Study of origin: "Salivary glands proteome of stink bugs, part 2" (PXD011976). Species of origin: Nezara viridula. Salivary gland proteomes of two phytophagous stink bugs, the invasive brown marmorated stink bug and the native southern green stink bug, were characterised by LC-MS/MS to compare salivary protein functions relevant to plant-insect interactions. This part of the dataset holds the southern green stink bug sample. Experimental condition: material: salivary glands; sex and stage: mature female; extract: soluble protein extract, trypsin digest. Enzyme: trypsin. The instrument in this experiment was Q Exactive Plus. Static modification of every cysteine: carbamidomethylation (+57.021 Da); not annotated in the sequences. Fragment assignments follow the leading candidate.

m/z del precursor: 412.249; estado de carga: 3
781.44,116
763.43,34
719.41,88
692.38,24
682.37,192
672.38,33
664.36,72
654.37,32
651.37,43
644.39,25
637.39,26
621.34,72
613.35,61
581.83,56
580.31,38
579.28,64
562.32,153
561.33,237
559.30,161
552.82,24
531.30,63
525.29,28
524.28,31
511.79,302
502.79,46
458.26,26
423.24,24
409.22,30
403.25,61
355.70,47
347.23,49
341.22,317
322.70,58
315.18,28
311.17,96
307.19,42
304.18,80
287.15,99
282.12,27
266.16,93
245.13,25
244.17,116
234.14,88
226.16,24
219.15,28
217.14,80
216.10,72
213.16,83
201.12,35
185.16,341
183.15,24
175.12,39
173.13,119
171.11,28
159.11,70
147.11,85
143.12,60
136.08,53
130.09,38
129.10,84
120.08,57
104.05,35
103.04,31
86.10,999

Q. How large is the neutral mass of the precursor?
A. 1233.725 Da [(m/z − 1.00728) × 3].

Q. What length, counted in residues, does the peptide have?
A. It contains 11 residues.

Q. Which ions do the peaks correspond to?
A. 86.10 imm(L/I) | 185.16 a2 | 341.22 y3 | 511.79 y9^2 | 561.33 y10^2 | 244.17 y2 | 719.41 y7 | 147.11 y1 | 129.10 y1-H2O | 213.16 b2 | 304.18 int FR | 403.25 int VFR | 120.08 imm(F) | 502.79 y9-H2O^2 | 307.19 b5^2 | 130.09 y1-NH3 | 171.11 y3^2 | 226.16 y2-H2O

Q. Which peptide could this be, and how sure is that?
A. IVFRPPPSPPK
Assignment confidence: almost certain, 99%

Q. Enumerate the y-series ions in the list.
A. y1, y2, y3, y7, y9 and y10.